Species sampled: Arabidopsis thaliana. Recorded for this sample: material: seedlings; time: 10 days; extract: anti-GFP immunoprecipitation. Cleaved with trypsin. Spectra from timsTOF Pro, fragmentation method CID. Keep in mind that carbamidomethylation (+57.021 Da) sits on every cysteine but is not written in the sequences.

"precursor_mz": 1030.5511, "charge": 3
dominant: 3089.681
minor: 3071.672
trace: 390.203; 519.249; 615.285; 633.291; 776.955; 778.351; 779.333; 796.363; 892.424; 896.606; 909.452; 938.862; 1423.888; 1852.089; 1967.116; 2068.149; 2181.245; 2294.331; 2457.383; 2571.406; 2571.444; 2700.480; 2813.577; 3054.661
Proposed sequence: EFLENYLLTDEGLEAVNKDKPLGAVALK (0.90)
Elemental formula: C140H225N33O45 | Share of listed intensity explained: 83% | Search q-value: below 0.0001 | Source protein: Maltose/maltodextrin-binding periplasmic protein (malE, P0AEX9) | Position in protein: 304-331 | Taxon: Escherichia coli | Observed mass: 3088.631 Da
Fragment annotation: 3089.681 prec; 2181.245 y21; 2068.149 y20; 2294.331 y22; 2813.577 y26; 796.363 b6; 1967.116 y19; 2700.480 y25; 390.203 b3; 909.452 b7; 1423.888 y14; 519.249 b4; 2457.383 y23; 2571.406 y24; 778.351 b6-H2O; 892.424 b7-NH3; 633.291 b5; 1852.089 y18; 776.955 y15^2+; 896.606 y9; 779.333 b6-NH3; 615.285 b5-H2O